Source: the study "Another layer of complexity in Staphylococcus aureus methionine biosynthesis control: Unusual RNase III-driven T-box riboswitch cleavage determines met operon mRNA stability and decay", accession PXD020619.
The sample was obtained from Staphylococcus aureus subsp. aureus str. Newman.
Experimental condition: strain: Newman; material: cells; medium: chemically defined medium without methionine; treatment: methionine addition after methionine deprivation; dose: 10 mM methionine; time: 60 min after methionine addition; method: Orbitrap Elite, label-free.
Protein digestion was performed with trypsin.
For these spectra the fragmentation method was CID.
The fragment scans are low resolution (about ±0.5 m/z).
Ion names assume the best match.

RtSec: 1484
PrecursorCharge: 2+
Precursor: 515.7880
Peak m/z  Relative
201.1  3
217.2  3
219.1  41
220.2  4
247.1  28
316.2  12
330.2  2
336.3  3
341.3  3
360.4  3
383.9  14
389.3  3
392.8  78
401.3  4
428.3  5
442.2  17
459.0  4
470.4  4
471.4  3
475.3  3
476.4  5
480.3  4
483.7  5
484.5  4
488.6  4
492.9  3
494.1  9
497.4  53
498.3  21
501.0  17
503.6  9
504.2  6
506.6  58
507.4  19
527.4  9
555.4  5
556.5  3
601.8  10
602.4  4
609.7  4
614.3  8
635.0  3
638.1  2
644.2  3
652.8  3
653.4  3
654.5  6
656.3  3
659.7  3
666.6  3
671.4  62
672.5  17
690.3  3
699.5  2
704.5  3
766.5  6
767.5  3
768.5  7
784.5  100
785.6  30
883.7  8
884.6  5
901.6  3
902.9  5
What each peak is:
- a2, 219.1
- b2, 247.1
- b3, 360.4
- y7-H2O++, 383.9
- a4, 389.3
- y7++, 392.8
- y3, 428.3
- y8++, 442.2
- b5, 504.2
- parent-H2O++, 506.6
- y4, 527.4
- y5, 614.3
- y6-H2O, 653.4
- y6, 671.4
- y6 isotope, 672.5
- y7, 784.5
- y7 isotope, 785.6
- y8, 883.7
- y8 isotope, 884.6
Candidate: FVLGSVSH[+57.0215]K
Estimated probability: 75%
Next best: another sequence or form, probability 25%
Neutral mass: 1029.561 Da